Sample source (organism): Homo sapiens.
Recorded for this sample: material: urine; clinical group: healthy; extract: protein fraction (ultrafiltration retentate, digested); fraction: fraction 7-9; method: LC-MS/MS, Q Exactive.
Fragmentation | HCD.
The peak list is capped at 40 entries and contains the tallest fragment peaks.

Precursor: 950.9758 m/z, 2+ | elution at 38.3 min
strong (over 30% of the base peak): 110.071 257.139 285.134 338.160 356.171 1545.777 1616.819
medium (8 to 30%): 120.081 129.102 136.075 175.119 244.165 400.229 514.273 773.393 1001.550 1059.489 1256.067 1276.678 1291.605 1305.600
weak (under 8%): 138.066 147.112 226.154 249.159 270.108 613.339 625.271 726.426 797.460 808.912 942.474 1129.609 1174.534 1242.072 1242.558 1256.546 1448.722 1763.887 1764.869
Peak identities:
ion	m/z
y1	175.12
y3	400.23
y4	514.27
y5	613.34
y6	726.43
y7	797.46
y9	1001.55
y10	1129.61
y11	1276.68
y13	1448.72
y14	1545.78
y14(2+)	773.39
y15	1616.82
y15(2+)	808.91
y16	1763.89
b2	285.13
b3	356.17
b6	625.27
b3-18	338.16
a2	257.14
internal PGD	270.11
immonium H	110.07
immonium F	120.08
Peptide candidates:
* HFAPGDFQGFALVNPQR, 99%
Modified residues: none
Elemental formula: C88H125N25O23
Mass error: -0.5 ppm
Explained intensity: 78%
Bond coverage: 13 of 16
Organism: Homo sapiens
Measured neutral mass: 1899.937 Da